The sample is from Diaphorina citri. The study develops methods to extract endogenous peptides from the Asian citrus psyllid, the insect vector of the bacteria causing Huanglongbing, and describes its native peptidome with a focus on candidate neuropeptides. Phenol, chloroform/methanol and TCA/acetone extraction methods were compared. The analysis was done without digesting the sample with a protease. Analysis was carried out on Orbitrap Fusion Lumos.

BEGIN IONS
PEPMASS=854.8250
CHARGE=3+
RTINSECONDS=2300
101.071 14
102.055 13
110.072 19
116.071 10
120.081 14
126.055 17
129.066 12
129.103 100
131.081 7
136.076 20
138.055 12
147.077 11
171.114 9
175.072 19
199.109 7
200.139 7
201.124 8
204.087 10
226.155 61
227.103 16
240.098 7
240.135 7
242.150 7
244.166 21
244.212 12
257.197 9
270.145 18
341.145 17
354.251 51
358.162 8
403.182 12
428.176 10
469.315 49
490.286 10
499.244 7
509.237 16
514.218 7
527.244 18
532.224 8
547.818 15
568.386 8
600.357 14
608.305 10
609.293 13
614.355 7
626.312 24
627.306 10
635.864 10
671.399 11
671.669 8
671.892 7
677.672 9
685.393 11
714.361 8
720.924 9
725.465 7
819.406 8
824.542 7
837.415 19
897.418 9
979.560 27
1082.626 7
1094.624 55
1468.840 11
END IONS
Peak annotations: y2-18 at 226.155, y10 at 1094.624, y3-18 at 354.251, y4 at 469.315, y9-18 at 979.560, internal-PENSVV at 626.312, y2 at 244.166, b2 at 175.072, internal-PENSV at 527.244, b3-18 at 270.145, internal-PEN at 341.145, y10(2+) at 547.818, immonium E at 102.055, b4 at 403.182, a2 at 147.077, b13(2+) at 685.393, b14 at 1468.840, y9-18(2+) at 490.286, b6-18 at 627.306, internal-PENS at 428.176, y1 at 116.071, internal-LDE at 358.162, b5 at 532.224, y5 at 568.386, internal-VAA at 242.150, b11(2+) at 614.355, b5-18 at 514.218
Putative peptide: SSLDELKKNLVAAVPENSVVPKKP, highly likely
Modified residues: none; Formula: C114H196N30O36; Explained intensity: 52%; Cleavages seen: 10 of 23; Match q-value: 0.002; Taxon: Diaphorina citri; Residues the ladder does not order: L3-D4, L6-V11, P15-V19, P21-K22